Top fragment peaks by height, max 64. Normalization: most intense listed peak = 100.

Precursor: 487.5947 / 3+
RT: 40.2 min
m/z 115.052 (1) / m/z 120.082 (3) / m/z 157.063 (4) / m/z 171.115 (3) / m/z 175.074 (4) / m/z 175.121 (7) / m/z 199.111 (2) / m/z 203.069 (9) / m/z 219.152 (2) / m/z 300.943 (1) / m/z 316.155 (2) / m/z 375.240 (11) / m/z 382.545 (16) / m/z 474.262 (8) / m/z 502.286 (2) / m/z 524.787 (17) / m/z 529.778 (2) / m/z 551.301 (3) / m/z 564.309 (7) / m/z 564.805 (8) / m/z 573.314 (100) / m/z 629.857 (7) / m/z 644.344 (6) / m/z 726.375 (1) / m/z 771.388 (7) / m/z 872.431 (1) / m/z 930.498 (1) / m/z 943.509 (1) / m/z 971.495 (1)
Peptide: SDIPTFRPGDTVR
Confidence in the match: 99%
Molecular formula: C63H101N19O21; Monoisotopic mass: 1459.7419 Da; Precursor error: +13.9 ppm; Protein's organism: Carnobacterium divergens; Observed mass: 1459.762 Da
Assignments: {"imm. F": 120.082, "internal-PT-28": 171.115, "a2": 175.074, "y1": 175.121, "internal-PT": 199.111, "b2": 203.069, "b3": 316.155, "y3": 375.240, "y10^3+": 382.545, "y8^2+": 474.262, "internal-PTFR": 502.286, "y9^2+": 524.787, "y10-18^2+": 564.309, "y10-17^2+": 564.805, "y10^2+": 573.314, "y11^2+": 629.857, "y6": 644.344, "y8-17": 930.498}

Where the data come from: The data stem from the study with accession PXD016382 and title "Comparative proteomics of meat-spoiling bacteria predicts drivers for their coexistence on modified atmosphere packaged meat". Conditions of this sample: material: bacterial cells; medium: meat simulation medium; time: exponential growth phase. Enzymatic digestion was performed using trypsin. Instrument = Q Exactive HF-X; fragmentation = HCD.